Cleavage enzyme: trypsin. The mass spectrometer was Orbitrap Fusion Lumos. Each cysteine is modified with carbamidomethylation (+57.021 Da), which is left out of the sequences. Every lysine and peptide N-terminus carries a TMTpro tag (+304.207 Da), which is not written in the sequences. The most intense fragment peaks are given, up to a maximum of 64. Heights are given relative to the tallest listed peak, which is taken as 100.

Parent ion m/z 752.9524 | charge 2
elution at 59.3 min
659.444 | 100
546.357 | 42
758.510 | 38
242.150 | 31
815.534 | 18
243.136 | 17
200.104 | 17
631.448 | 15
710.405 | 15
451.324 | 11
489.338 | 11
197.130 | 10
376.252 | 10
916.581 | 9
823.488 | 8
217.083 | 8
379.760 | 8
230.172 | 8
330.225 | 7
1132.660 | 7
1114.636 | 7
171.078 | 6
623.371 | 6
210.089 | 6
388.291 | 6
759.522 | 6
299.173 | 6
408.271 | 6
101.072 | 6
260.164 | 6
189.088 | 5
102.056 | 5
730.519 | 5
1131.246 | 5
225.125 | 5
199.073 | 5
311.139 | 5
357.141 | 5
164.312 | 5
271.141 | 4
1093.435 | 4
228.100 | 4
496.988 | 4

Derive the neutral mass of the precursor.
1503.890 Da, i.e. (m/z − 1.00728) × 2.

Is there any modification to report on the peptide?
Nope.

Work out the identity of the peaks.
m/z 260.164: y2
m/z 376.252: b1
m/z 489.338: b2
m/z 546.357: b3
m/z 659.444: b4
m/z 758.510: b5
m/z 815.534: b6
m/z 916.581: b7
m/z 1132.660: b9
m/z 242.150: y2-H2O
m/z 243.136: y2-NH3
m/z 1114.636: b9-H2O
m/z 631.448: a4
m/z 730.519: a5
m/z 171.078: int. TS-H2O
m/z 189.088: int. TS
m/z 199.073: int. SE-H2O
m/z 217.083: int. SE
m/z 101.072: imm(Q)
m/z 102.056: imm(E)

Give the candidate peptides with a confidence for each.
ALGLVGTSELQL
Match confidence: 99%
Competing matches: none

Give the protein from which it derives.
FH1/FH2 domain-containing protein 3 (Fhod3, Q76LL6), residues 1567 to 1578.

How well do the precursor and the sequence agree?
The theoretical value, m/z 752.9489, yields a relative error of +4.6 ppm.